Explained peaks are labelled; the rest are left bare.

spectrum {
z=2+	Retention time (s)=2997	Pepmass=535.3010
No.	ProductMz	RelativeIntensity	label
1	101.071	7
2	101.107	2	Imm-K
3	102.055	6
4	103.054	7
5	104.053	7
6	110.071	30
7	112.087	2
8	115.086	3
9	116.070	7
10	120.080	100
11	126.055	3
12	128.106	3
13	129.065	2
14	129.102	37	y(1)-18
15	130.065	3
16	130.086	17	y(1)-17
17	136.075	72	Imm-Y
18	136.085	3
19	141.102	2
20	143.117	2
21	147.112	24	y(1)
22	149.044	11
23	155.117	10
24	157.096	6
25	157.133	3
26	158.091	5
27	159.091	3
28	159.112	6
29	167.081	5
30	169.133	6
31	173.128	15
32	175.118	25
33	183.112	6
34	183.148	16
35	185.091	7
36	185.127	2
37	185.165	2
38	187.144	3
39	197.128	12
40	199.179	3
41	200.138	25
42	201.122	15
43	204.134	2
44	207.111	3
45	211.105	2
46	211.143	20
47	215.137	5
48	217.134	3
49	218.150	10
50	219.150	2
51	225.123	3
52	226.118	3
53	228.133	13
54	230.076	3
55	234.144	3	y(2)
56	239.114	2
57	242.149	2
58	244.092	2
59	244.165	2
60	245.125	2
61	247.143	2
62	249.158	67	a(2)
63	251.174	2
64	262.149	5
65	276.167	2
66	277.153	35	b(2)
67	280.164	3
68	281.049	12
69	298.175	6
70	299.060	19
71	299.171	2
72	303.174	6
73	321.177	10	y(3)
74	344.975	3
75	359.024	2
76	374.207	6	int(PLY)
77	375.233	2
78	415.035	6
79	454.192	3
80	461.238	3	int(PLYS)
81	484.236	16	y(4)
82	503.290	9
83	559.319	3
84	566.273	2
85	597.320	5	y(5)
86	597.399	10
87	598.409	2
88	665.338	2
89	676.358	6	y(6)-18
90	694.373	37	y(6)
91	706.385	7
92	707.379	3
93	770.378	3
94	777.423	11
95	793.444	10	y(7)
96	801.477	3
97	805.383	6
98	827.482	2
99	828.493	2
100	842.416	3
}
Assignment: LYVPLYSSK
Confidence in the match: 99%
Modifications: none | Molecular formula: C52H80N10O14 | Calculated mass: 1068.5855 Da | Mass error: +1.8 ppm | Share of listed intensity explained: 37% | Backbone bonds with an ion: 7 of 8 | From protein: E3 ubiquitin-protein ligase UBR5 (UBR5, O95071) | Position in protein: 2772-2780 | Observed mass: 1068.587 Da

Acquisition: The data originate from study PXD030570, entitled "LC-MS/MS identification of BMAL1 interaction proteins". Sample source (organism): Homo sapiens. The digesting enzyme was trypsin. Instrument: Q Exactive; fragmentation: HCD.